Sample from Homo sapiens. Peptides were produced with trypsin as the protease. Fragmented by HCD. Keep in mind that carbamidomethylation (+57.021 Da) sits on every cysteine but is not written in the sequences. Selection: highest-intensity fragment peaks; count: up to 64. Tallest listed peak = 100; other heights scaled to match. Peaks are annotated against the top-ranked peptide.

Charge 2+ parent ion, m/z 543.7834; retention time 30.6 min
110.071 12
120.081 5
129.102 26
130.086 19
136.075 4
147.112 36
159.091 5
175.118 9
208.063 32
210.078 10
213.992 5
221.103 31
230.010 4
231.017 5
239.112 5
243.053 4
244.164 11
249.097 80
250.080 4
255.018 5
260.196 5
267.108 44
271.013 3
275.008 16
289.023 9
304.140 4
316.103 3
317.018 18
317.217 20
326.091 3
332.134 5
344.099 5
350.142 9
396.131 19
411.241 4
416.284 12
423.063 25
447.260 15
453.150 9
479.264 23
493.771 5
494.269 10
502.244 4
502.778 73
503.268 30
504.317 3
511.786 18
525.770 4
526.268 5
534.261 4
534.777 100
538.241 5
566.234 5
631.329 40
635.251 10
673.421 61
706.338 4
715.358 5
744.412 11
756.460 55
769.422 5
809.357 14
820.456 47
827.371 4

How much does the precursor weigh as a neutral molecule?
The neutral mass is 1085.552 Da, from (m/z − 1.00728) × 2.

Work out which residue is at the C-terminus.
K, lysine.

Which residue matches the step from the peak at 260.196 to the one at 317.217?
The separation is 57.021, consistent with glycine (G) at residue mass 57.021.

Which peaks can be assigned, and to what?
147.112 → y1
260.196 → y2
317.217 → y3
416.284 → y4
673.421 → y7
820.456 → y8
479.264 → y9^2
267.108 → b2
827.371 → b8
129.102 → y1-H2O
130.086 → y1-NH3
756.460 → y8-CH4SO
447.260 → y9-CH4SO^2
249.097 → b2-H2O
350.142 → b3-CH4SO
396.131 → b3-H2O
453.150 → b4-H2O
566.234 → b5-H2O
809.357 → b8-H2O
239.112 → a2
511.786 → parent-CH4SO^2
534.777 → parent-H2O^2
110.071 → imm. H

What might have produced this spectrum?
EHM(+15.99)GLSVGIK
Certainty: confident, 99%
Could also be: -

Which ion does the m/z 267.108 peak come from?
At m/z 267.108: b2, corresponding to the first 2 residues (EH), charge 1+.

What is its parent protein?
Hepatic triacylglycerol lipase (LIPC, P11150), residues 226 to 235.

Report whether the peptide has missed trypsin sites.
No missed cleavages.